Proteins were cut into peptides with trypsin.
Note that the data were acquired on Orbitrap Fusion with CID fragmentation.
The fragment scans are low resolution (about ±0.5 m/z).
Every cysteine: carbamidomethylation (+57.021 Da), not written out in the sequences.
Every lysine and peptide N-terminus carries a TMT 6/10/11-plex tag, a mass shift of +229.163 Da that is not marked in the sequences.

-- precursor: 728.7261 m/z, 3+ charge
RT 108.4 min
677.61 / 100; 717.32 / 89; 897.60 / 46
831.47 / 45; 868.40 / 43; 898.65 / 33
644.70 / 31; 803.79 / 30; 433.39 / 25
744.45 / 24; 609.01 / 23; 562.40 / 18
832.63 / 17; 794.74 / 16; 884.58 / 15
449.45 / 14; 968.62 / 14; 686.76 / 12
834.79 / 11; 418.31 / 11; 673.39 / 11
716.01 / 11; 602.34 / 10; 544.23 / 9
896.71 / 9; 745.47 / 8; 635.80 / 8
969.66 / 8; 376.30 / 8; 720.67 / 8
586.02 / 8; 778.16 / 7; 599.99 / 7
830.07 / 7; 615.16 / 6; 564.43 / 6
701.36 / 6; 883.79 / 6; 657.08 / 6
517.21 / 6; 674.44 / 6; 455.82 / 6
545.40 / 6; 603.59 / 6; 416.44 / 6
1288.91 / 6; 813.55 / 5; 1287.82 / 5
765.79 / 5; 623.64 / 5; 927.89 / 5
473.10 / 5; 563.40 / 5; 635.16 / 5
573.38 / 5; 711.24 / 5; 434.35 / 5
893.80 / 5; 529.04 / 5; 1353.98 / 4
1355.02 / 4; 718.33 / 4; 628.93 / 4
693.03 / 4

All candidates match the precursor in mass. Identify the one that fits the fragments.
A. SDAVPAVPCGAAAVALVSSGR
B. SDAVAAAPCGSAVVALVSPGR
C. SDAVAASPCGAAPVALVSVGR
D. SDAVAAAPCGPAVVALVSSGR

C fits best.

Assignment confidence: high
Fragment annotation:
  418.31 y4
  449.45 y9^2
  564.43 b10-H2O^2
  573.38 b10^2
  602.34 b4
  609.01 b11^2
  628.93 y13^2
  644.70 b12^2
  673.39 b5
  674.44 b5 13C
  677.61 y14^2
  693.03 b13^2
  701.36 y7
  744.45 b6
  745.47 b6 13C
  813.55 b7-H2O
  831.47 b7
  832.63 b7 13C
  834.79 b16^2
  897.60 y9
  898.65 y9 13C
  968.62 y10
  969.66 y10 13C